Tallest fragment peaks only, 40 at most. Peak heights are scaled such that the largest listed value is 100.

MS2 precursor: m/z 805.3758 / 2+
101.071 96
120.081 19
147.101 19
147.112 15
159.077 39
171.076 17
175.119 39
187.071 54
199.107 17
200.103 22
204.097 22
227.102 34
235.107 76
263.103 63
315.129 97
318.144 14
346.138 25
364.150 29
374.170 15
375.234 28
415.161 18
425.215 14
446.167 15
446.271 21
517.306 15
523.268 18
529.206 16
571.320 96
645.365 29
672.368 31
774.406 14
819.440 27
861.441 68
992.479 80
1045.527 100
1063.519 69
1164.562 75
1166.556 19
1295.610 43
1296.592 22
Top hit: DAQMTAMSEQAASLR, probability 90%
Chemical formula: C63H108N20O25S2 | Error: +8.4 ppm | Matched intensity: 54% | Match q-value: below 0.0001 | Species: Chlamydomonas reinhardtii | Precursor neutral mass: 1608.737 Da | Order taken from the database: D1-A2, S13-L14
Identified fragments: 315.129: b3 | 101.071: Imm-Q | 992.479: y9 | 1164.562: y11 | 1063.519: y10 | 861.441: y8 | 187.071: b2 | 1295.610: y12 | 175.119: y1 | 159.077: a2 | 645.365: y6 | 375.234: y3 | 200.103: internal AQ | 446.271: y4 | 529.206: b5-H2O | 517.306: y5 | 446.167: b4 | 774.406: y7
Probable second peptide in the scan: DFTSNPEFTPANAAK (2+), giving 147.112: y1 | 263.103: b2 | 364.150: b3 | 571.320: y6 | 672.368: y7 | 1045.527: y10

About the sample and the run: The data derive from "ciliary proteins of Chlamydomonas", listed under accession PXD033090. The sample comes from Chlamydomonas reinhardtii. Conditions of this sample: strain: 21gr (CC-1690, mt+); genotype: wild type; material: cilia. Digestion was done with trypsin. The peptide ions were fragmented by HCD; the mass spectrometer was Q Exactive HF.